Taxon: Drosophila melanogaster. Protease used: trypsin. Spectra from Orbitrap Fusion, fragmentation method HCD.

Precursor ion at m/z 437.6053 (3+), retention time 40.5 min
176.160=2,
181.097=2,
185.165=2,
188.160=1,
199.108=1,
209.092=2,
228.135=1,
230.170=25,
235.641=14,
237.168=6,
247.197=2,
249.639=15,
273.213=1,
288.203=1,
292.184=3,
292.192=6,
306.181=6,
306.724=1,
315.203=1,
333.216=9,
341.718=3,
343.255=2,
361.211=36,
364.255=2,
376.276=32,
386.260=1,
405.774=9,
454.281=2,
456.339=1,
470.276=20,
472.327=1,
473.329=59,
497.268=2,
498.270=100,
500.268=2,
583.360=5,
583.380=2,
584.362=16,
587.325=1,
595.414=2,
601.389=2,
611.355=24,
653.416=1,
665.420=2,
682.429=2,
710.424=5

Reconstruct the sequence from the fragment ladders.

Charge 3+ and m/z 437.6053 put the neutral mass of the precursor at 1309.794 Da.

Reading the y ions from the C-terminus, with water plus a proton (19.018) as the start:
y1 376.276: +357.258 = K(+229.16)
y2 473.329: +97.053 = P
y3 601.389: +128.060 = Q
From the last y ion to the intact peptide (MH+): 709.41 = an unresolved gap

The b ions, taken from the N-terminus, build up from a proton (1.007):
b1 361.211: +360.204 = M with the terminal +229.16
b2 498.270: +137.059 = H
b3 611.355: +113.085 = L/I
b4 710.424: +99.069 = V
Difference between MH+ less water and the last b ion: 582.37 = an unresolved gap

Match: (+229.16)-MHLVQPK(+229.16), calculated mass 1309.795 Da. Caveat: nothing in these steps tells L from I.

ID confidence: 0.99
Matched peaks: 376.276 -> y_1; 473.329 -> y_2; 237.168 -> y_2++; 601.389 -> y_3; 361.211 -> b_1; 498.270 -> b_2; 249.639 -> b_2++; 611.355 -> b_3; 306.181 -> b_3++; 710.424 -> b_4; 583.380 -> y_3-H2O; 584.362 -> y_3-NH3; 333.216 -> a_1; 470.276 -> a_2; 583.360 -> a_3; 682.429 -> a_4; 228.135 -> int(VQ); 230.170 -> intact tag